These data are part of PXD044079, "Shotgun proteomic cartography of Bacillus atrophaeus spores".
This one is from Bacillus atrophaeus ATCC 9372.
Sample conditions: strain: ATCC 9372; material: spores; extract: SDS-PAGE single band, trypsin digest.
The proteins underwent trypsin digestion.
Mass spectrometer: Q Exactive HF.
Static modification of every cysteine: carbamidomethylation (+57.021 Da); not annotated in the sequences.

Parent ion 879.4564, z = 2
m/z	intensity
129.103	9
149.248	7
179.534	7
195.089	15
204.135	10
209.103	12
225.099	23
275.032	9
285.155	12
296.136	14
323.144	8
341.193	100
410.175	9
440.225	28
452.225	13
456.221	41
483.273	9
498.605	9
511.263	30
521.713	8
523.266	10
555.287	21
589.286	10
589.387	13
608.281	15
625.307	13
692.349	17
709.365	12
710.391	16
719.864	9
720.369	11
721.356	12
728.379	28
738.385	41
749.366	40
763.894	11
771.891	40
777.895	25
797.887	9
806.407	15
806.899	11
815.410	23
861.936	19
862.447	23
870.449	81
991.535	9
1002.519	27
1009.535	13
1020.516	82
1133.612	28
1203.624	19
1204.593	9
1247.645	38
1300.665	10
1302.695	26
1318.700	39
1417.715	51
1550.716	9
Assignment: SKSHANIGTIGHVDHGK (prob. 99%)
Elemental formula: C74H120N26O24; Mass error: +0.8 ppm; Matched intensity: 85%; Bond coverage: 14 of 16; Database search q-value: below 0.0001; Source protein: Elongation factor Tu (tuf, A0ABN3ZL50); Protein positions: 9-25; Precursor neutral mass: 1756.898 Da
Ion assignments: 341.193 y3, 1020.516 y10, 870.449 parent-H2O 2+, 1417.715 b14, 456.221 y4, 738.385 b7, 771.891 y15 2+, 749.366 y7, 1318.700 y13, 1247.645 y12, 511.263 b5, 1133.612 y11, 728.379 y14 2+, 440.225 b4, 1002.519 y10-H2O, 1302.695 b13, 777.895 b15 2+, 862.447 y8, 225.099 internal-SH, 555.287 y5, 1203.624 b12, 692.349 y6, 710.391 a7, 608.281 b6-NH3, 806.407 b16 2+, 195.089 internal-GH, 296.136 internal-SHA, 625.307 b6, 1009.535 b10, 285.155 b3-H2O, 209.103 internal-HA, 709.365 b14 2+, 721.356 b7-NH3, 720.369 b7-H2O, 204.135 y2, 1300.665 y13-H2O, 991.535 b10-H2O, 129.103 y1-H2O, 797.887 b16-NH3 2+, 719.864 y14-NH3 2+